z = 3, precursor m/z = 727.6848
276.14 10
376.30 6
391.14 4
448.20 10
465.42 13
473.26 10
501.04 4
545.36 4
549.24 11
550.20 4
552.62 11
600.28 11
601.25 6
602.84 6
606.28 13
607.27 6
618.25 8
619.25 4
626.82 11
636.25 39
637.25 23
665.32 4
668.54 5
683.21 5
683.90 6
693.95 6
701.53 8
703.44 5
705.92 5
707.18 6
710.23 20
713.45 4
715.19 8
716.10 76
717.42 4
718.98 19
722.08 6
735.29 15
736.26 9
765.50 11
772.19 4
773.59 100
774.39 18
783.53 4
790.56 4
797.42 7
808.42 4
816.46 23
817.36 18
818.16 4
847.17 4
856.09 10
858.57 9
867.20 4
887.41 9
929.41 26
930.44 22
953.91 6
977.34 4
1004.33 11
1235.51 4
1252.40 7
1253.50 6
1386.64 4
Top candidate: (+229.16)-GFGDPLIC(+57.02)DNQVSTGDTR
Estimated confidence: 99%
Mods: a TMT 6/10/11-plex tag on the N-terminus and carbamidomethylation on C8; Protein: Agrin (AGRN, O00468); Position in protein: 96-113; Organism: Homo sapiens; Order taken from the database: G1-D4, C8-D9, N10-Q11
Annotation: 276.14 y2; 391.14 y3; 448.20 y4; 549.24 y5; 636.25 y6; 735.29 y7; 977.34 y9; 1252.40 y11; 626.82 y11^2+; 683.21 y12^2+; 606.28 b4; 703.44 b5; 816.46 b6; 929.41 b7; 465.42 b7^2+; 602.84 b9^2+; 773.59 b12^2+; 1004.33 b17^2+; 717.42 y7-18; 1235.51 y11-17; 473.26 b3-18; 858.57 b14-18^2+; 887.41 b15-18^2+ or b15-17^2+; 550.20 y5 isotope; 607.27 b4 isotope; 1253.50 y11 isotope

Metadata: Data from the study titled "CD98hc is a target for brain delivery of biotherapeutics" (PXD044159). Material from Homo sapiens was analysed. The proteins underwent trypsin digestion. The instrument in this experiment was Orbitrap Fusion; ions were fragmented by CID. Fragments were measured at unit resolution, so match them within 0.5 m/z.